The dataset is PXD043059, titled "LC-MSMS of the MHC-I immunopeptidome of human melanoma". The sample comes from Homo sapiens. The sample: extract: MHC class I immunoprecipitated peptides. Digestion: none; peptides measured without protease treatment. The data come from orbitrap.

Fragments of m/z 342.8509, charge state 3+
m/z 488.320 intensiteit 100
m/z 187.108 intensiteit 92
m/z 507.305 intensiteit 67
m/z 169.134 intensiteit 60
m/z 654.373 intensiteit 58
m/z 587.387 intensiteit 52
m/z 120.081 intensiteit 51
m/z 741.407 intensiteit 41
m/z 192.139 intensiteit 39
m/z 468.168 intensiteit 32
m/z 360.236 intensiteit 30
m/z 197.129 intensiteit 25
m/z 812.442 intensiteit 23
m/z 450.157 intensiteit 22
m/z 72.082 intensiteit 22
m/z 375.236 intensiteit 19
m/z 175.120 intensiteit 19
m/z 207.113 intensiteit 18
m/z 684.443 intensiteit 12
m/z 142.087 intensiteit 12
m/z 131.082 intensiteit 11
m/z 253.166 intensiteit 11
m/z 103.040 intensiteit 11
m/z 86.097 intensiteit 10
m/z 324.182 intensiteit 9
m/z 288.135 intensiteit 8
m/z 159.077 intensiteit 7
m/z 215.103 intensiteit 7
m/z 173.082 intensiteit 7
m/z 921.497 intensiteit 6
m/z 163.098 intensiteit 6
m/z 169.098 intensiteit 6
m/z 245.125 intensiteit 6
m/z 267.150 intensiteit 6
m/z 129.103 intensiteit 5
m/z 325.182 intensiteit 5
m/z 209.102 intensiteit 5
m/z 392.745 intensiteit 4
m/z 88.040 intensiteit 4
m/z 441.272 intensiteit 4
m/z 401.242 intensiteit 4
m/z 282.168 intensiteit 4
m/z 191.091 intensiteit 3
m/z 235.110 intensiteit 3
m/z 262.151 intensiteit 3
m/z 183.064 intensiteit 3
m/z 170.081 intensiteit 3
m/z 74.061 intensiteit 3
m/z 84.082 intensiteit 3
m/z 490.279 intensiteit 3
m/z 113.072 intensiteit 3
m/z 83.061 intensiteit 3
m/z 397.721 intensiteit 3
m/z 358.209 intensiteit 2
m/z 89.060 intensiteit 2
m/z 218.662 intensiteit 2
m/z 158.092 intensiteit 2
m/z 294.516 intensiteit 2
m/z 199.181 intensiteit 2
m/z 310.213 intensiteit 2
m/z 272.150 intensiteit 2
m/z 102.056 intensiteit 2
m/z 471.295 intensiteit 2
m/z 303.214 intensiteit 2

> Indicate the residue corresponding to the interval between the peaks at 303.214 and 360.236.
gap=57.022; residue=glycine (G); residue mass=57.021

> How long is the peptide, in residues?
Its length is 9 residues.

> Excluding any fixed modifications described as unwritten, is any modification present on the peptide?
The answer is no.

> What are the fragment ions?
- 72.082: imm. V
- 84.082: imm. K-NH3
- 88.040: a1
- 120.081: imm. F
- 131.082: internal AS-CO
- 158.092: y1-NH3
- 159.077: internal AS
- 175.120: y1
- 187.108: a2
- 207.113: internal SF-CO
- 215.103: b2
- 235.110: internal SF
- 303.214: y2
- 360.236: y3
- 397.721: y7-H2O^2+
- 490.279: y4-NH3
- 507.305: y4
- 654.373: y5
- 741.407: y6
- 812.442: y7

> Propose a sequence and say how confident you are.
1. DVASFFGKR, probability 0.99

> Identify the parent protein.
Activity-dependent neuroprotector homeobox protein 2 (ADNP2, Q6IQ32), residues 1086 to 1094.

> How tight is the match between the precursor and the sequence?
The deviation from the calculated m/z of 342.8504 is +1.4 ppm.